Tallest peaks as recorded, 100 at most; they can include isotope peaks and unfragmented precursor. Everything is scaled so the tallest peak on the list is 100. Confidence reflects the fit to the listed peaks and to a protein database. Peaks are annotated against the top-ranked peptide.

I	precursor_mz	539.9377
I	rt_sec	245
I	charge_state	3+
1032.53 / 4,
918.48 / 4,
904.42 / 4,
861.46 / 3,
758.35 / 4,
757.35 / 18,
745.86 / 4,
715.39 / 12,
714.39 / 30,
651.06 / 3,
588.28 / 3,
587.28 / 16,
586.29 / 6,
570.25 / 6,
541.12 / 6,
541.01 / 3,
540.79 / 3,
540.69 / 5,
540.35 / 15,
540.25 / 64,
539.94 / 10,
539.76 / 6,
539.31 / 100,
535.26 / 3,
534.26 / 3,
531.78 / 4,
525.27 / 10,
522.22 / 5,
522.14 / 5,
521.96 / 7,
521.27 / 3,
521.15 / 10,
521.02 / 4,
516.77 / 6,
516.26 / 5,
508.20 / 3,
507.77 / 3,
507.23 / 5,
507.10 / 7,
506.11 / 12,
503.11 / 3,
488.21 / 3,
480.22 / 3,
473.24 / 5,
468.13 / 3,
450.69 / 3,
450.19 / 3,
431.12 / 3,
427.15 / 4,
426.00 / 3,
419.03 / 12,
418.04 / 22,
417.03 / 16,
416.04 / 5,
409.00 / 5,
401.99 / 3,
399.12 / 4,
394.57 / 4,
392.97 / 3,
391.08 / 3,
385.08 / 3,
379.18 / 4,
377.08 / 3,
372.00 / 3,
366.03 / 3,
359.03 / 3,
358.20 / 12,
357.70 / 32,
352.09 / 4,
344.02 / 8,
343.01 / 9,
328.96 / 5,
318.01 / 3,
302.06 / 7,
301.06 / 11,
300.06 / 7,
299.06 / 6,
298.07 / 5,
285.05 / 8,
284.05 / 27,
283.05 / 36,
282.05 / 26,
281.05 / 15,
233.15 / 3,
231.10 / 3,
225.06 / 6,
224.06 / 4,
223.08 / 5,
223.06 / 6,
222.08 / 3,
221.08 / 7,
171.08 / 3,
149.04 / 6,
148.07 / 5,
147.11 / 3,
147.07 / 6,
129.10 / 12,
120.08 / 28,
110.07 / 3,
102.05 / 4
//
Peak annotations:
  147.11 y1 +K
  714.39 y7
  357.70 y7^2+
  861.46 y8 +F
  918.48 y9 +G
  516.26 y10^2+ +P[Oxidation]
  587.28 b6
  757.35 b8 +P[Oxidation]G
  379.18 b8^2+
  904.42 b9 +F
  129.10 y1-18
  570.25 b6-17
  534.26 parent-17^3+
  539.94 parent^3+
  102.05 imm(E)
  120.08 imm(F)
  358.20 y7^2+ 13C
  588.28 b6 13C
  715.39 y7 13C
  758.35 b8 13C
Suggested sequence: KGETGNP[Oxidation]GFP[Oxidation]GRP[Oxidation]GAK
Certainty: uncertain, 40%
Other contenders: none close
Measured neutral mass: 1616.791 Da

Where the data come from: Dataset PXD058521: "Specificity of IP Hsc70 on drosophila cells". Source species: Drosophila melanogaster. Sample conditions: material: cells. Digestion protease: trypsin. Mass spectrometer: Q Exactive HF. Fragmentation method: HCD.